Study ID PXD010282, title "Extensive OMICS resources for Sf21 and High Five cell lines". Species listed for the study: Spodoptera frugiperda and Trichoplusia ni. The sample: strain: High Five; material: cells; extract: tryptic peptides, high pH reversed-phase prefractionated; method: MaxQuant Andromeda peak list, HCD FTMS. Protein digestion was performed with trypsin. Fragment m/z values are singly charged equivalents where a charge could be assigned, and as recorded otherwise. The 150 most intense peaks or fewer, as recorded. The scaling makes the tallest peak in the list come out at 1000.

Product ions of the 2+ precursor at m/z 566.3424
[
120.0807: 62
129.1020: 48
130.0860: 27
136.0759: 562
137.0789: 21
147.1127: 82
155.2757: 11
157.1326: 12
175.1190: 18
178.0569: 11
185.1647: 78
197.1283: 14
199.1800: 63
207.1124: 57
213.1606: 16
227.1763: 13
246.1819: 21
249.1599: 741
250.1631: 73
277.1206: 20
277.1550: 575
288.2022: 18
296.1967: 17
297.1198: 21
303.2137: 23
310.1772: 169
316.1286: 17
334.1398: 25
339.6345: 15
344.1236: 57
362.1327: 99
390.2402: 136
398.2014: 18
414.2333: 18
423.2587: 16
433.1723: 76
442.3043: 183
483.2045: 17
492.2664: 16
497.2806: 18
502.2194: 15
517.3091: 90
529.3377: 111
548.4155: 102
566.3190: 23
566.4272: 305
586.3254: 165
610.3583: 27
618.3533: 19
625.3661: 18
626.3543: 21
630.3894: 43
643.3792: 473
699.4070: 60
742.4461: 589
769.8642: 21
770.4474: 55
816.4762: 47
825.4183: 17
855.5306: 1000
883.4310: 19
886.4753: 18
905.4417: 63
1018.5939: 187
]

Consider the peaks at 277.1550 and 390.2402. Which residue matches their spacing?
The step is 113.0852; leucine or isoleucine (L/I) has residue mass 113.0841 and matches it.

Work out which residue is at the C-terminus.
K = lysine.

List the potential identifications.
LYLVNSPVVK (very high)

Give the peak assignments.
129.1020 y1-H2O, 130.0860 y1-NH3, 136.0759 Imm-Y, 137.0789 Imm-Y M+1, 147.1127 y1, 185.1647 internal LV-CO, 197.1283 internal PV, 213.1606 internal LV, 246.1819 y2, 249.1599 a2, 250.1631 a2 M+1, 277.1550 b2, 296.1967 internal PVV, 390.2402 b3, 398.2014 internal VNSP, 414.2333 internal LVNS, 442.3043 y4, 529.3377 y5, 586.3254 b5-NH3, 625.3661 y6-H2O, 626.3543 y6-NH3, 643.3792 y6, 742.4461 y7, 855.5306 y8, 1018.5939 y9

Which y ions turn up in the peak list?
y1, y2, y4, y5, y6, y7, y8 and y9.

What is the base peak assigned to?
That's y8 at m/z 855.5306, in other words the last 8 residues (LVNSPVVK), charge 1+.

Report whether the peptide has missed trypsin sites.
Missed sites: 0.